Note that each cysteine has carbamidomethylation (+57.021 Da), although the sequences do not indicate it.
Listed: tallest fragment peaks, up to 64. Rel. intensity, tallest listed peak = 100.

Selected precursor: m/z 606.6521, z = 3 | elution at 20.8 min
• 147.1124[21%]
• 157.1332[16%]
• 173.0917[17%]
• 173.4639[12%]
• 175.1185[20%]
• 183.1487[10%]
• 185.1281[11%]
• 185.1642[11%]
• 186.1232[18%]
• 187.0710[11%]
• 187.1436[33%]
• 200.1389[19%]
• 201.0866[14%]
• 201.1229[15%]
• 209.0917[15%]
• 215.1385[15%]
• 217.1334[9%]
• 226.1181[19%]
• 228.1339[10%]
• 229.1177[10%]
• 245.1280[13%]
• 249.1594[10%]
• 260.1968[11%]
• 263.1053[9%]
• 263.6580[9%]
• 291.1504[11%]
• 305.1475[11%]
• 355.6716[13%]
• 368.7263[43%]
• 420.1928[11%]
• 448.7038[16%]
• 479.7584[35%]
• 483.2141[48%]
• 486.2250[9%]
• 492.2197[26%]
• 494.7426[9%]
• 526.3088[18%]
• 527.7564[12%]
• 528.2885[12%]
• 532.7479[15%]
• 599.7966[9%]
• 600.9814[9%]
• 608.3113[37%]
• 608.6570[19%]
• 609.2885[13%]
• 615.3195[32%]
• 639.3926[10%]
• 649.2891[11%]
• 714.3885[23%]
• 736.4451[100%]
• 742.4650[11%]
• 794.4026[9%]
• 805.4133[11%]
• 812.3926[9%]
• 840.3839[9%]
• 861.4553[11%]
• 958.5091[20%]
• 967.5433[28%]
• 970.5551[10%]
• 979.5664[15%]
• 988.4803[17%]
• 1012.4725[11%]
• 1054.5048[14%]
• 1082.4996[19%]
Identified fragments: y1 175.1185, y3-18^2 186.1232, y4^2 263.6580, b4^2 305.1475, b5^2 355.6716, y6^2 368.7263, b6^2 420.1928, b7^2 448.7038, b8-18^2 483.2141, b8^2 492.2197, y4 526.3088, b9-18^2 532.7479, prec-17^3 600.9814, b4 609.2885, y5 639.3926, y6 736.4451, y9 979.5664, a9 1054.5048, b9 1082.4996
Top hit: REWHTEGSVPLHTLR 0.99
Modifications: none; Molecular formula: C80H124N26O23; Monoisotopic mass: 1816.9333 Da; Mass error: +0.7 ppm; Explained intensity: 39%; Bond coverage: 9 of 14; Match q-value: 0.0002; Order taken from the database: R1-H4, H12-L14

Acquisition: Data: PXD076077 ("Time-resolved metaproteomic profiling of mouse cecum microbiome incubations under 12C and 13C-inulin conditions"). Protease: trypsin. These are HCD spectra acquired on Orbitrap Fusion.